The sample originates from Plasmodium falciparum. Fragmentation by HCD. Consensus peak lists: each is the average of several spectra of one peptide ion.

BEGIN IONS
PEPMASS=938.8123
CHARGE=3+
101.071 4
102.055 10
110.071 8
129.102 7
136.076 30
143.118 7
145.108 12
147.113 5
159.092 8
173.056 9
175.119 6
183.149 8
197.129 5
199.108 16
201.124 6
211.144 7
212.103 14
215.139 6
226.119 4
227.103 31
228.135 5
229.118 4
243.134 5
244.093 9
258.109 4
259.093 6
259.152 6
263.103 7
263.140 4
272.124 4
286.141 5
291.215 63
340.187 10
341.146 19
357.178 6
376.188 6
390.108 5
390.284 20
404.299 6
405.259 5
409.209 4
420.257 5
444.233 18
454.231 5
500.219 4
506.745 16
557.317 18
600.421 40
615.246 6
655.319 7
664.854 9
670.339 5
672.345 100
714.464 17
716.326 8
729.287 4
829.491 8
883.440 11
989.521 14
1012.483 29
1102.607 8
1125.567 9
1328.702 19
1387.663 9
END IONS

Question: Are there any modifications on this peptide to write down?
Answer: Yes. Present: an iTRAQ 4-plex tag on the N-terminus, carbamidomethylation on C16 and an iTRAQ 4-plex tag on K22.

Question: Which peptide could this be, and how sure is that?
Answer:
1) [iTRAQ4plex]-NGQLDPNELFDVPEIC[Carbamidomethyl]DNPLVK[iTRAQ4plex]: secure

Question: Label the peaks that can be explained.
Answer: 101.071 = immonium Q, 102.055 = immonium E, 145.108 = whole tag, 183.149 = internal-PL-CO, 197.129 = internal-VP, 199.108 = internal-PE-CO, 201.124 = internal-LD-CO, 211.144 = internal-PL, 212.103 = internal-PN, 215.139 = internal-EL-CO, 227.103 = internal-PE, 229.118 = internal-LD, 243.134 = internal-EL, 244.093 = internal-NE, 259.152 = b1, 263.103 = internal-FD, 291.215 = y1, 340.187 = internal-PEI, 341.146 = internal-PNE, 357.178 = internal-QLD, 376.188 = internal-LFD, 390.108 = internal-C[Carbamidomethyl]DN, 390.284 = y2, 444.233 = b3, 454.231 = internal-QLDP, 500.219 = internal-PEIC[Carbamidomethyl], 557.317 = b4, 600.421 = y4, 615.246 = internal-PEIC[Carbamidomethyl]D, 655.319 = b5-NH3, 664.854 = y10²⁺, 672.345 = b5, 714.464 = y5, 716.326 = internal-PNELFD, 729.287 = internal-PEIC[Carbamidomethyl]DN, 829.491 = y6, 883.440 = b7, 989.521 = y7, 1012.483 = b8, 1102.607 = y8, 1125.567 = b9, 1328.702 = y10, 1387.663 = b11

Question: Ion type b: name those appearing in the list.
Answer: b1, b3, b4, b5, b7, b8, b9 and b11.

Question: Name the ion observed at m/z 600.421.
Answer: At m/z 600.421 the ion is y4, which denotes the last 4 residues (PLVK), charge 1+.